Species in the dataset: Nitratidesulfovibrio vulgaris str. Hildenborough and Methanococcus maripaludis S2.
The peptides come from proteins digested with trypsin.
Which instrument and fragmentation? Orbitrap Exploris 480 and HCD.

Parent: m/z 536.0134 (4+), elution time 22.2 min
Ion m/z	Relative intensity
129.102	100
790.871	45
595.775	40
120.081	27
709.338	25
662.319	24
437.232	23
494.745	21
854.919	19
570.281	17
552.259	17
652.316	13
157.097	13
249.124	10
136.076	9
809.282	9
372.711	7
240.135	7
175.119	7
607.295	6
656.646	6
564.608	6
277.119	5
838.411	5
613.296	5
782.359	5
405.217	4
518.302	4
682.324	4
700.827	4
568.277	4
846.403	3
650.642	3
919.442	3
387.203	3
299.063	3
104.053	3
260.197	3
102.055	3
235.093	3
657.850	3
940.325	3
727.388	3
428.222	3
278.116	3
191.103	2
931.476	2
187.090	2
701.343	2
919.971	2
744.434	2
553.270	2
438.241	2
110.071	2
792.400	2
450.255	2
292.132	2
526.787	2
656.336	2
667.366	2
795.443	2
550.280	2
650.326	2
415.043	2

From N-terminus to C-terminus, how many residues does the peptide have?
18 amino acid residues.

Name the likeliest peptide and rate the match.
GVFEKYNLSDDEGNEIRR, probability 0.99

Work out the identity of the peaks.
129.10: a2
790.87: y13++
595.78: y10++
120.08: imm. F
709.34: y12++
662.32: y16+++
437.23: y7++
494.75: y8++
854.92: y14++
570.28: y14+++
552.26: y9++
652.32: y11++
157.10: b2
249.12: internal FE-CO
136.08: imm. Y
372.71: y6++
175.12: y1
277.12: internal FE
838.41: b7
613.30: y15+++
782.36: y13-NH3++
405.22: internal FEK
700.83: y12-NH3++
568.28: b10-H2O++
846.40: y14-NH3++
919.44: y15++
387.20: internal FEK-H2O
102.06: imm. E
727.39: y6-NH3
428.22: y7-H2O++
278.12: internal YN